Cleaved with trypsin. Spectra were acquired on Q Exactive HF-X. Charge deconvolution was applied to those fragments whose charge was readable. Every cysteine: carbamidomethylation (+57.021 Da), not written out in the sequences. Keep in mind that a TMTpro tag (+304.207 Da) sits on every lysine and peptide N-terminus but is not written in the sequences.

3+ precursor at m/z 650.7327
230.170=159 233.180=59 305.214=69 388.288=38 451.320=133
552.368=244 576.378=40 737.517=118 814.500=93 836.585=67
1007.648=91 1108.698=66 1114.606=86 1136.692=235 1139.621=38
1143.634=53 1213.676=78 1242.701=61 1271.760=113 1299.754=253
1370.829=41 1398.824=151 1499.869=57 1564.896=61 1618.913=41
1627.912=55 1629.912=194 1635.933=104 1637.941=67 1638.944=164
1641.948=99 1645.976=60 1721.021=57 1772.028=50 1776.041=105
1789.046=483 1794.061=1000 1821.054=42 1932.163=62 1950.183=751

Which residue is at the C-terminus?
That is lysine (K).

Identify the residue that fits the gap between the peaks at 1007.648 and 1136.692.
The separation is 129.044, consistent with glutamate (E) at residue mass 129.043.

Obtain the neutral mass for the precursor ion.
The expression (m/z − 1.00728) × 3 evaluates to 1949.176 Da.

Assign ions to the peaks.
451.320 is y1; 552.368 is y2; 814.500 is y4; 1114.606 is y7; 1213.676 is y8; 737.517 is b1; 836.585 is b2; 1007.648 is b4; 1136.692 is b5; 1299.754 is b6; 1398.824 is b7; 1499.869 is b8; 1108.698 is a5; 1271.760 is a6; 1370.829 is a7; 1950.183 is precursor; 305.214 is whole tag

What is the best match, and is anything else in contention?
KVGNEYVTK
Estimated probability: 99%

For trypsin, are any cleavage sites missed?
Yes, 1; the enzyme did not cut after K1.

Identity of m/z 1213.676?
m/z 1213.676 is y8: the last 8 residues (VGNEYVTK), charge 1+.

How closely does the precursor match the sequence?
m/z (calc) = 650.7329; error = -0.2 ppm.

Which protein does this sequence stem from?
Myosin heavy chain, cardiac muscle isoform isoform X3 (LOC103050634, A0A9F2QWV4), residues 494 to 502; the same sequence is also encoded elsewhere (other genes: 5).